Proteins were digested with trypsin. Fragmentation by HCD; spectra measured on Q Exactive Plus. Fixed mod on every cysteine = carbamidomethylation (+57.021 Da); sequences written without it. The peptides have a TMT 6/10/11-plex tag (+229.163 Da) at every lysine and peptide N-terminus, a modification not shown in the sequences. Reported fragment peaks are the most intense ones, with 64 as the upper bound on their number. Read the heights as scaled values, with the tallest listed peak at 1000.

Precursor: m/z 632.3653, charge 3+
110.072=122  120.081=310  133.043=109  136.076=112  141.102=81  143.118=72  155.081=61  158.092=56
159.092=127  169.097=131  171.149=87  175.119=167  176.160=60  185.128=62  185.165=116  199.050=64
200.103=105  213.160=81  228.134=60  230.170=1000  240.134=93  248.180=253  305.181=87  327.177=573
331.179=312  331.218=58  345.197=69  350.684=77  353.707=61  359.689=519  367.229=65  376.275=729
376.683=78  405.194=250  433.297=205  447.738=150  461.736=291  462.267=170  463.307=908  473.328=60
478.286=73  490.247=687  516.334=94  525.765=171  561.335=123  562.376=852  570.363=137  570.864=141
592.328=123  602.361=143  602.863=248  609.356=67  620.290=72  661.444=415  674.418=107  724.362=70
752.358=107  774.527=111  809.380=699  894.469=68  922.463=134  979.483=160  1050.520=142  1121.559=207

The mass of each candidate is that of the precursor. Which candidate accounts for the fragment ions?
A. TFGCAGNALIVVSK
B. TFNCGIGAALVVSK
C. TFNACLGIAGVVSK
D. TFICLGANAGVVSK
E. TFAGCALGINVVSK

TFNCGIGAALVVSK (B).

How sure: 99%
Fragment matches:
immonium F	120.081
immonium C(cam)	133.043
int GAA	200.103
int GIG	228.134
tag ion	230.170
b1	331.218
y1	376.275
y2	463.307
b2	478.286
y3	562.376
b3	592.328
y4	661.444
a4	724.362
b4	752.358
y5	774.527
b5	809.380
a6	894.469
b6	922.463
b7	979.483
b8	1050.520
b9	1121.559